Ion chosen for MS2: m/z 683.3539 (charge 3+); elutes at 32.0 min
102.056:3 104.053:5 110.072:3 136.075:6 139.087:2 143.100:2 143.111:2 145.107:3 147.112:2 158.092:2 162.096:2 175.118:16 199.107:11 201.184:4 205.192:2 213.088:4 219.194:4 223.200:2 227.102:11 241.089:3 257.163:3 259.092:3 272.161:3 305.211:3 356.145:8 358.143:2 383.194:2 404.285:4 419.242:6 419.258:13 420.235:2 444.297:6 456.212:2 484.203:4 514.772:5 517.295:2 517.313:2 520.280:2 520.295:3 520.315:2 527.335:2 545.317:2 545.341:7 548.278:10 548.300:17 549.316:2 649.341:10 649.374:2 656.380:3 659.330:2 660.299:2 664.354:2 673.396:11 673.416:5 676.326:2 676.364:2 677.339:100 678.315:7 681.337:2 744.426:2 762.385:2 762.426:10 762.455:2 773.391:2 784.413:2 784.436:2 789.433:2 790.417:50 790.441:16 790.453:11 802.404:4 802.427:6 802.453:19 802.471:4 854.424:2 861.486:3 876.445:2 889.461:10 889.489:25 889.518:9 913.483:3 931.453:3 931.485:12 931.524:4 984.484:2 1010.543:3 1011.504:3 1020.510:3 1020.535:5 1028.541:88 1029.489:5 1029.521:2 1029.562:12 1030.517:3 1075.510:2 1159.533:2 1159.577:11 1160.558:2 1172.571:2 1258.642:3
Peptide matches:
* [iTRAQ8plex]-NEEIVMPEEQTGLVR - 99%
Intensity explained: 69% | Bond coverage: 12 of 14 | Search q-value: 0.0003 | From protein: SEC7 domain-containing protein (GBF1, A0ABI7X8I3) | Species: Felis catus
What each peak is: 175.118 y1, 444.297 y4, 545.341 y5, 673.396 y6, 802.453 y7, 931.485 y8, 1028.541 y9, 514.772 y9(2+), 1159.577 y10, 1258.642 y11, 419.258 b1, 548.300 b2, 677.339 b3, 790.417 b4, 889.489 b5, 1020.535 b6, 158.092 y1-17, 257.163 y2-17, 527.335 y5-18, 656.380 y6-17, 784.436 y7-18, 913.483 y8-18, 1010.543 y9-18, 1011.504 y9-17, 659.330 b3-18, 773.391 b4-17, 520.295 a2, 649.341 a3, 762.426 a4, 199.107 internal PE-28, 227.102 internal PE, 259.092 internal EE, 272.161 internal TGL, 356.145 internal PEE, 358.143 internal MPE, 484.203 internal PEEQ, 102.056 imm(E), 104.053 imm(M), 305.211 whole tag

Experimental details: Sample origin: Felis catus. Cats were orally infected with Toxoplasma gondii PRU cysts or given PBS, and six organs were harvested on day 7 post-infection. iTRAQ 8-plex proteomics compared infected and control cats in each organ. Experimental condition: time: 7 days post-infection. Proteins were proteolysed with trypsin. Instrument used: TripleTOF 5600.